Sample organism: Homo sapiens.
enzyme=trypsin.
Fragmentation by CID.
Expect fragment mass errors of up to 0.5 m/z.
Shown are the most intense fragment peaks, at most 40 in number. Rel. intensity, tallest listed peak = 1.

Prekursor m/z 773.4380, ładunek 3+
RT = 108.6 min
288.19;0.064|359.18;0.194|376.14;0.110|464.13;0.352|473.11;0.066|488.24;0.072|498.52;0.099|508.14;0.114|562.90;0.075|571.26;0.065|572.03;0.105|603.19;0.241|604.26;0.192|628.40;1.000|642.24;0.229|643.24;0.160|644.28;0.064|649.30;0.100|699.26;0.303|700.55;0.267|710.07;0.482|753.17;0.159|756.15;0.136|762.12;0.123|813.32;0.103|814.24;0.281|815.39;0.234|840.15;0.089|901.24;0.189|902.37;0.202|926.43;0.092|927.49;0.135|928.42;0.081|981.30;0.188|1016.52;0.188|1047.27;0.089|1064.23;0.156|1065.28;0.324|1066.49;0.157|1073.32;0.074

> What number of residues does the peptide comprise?
Its length is 19 residues.

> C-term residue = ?
It is arginine (R).

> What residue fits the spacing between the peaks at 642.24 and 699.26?
The match is glycine (G): gap 57.02, residue mass 57.02.

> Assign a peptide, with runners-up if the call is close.
(tmt)-FLLPILSQIYSDGPGEALR
Confidence: firm
Other possibilities: none

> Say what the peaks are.
288.19 y2, 359.18 y3, 488.24 y4, 642.24 y6, 699.26 y7, 814.24 y8, 901.24 y9, 1064.23 y10, 603.19 b3, 813.32 b5, 926.43 b6, 571.26 b8(2+), 628.40 b9(2+), 1016.52 b17(2+), 700.55 b10-H2O(2+) or b4, 753.17 y14(2+) or b11(2+)

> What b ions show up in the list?
b3, b5, b6, b8, b9 and b17.

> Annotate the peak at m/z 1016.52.
The peak at m/z 1016.52 is b17(2+): the first 17 residues (FLLPILSQIYSDGPGEA), charge 2+.

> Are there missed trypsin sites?
None.

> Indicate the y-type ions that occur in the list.
y2, y3, y4, y6, y7, y8, y9 and y10.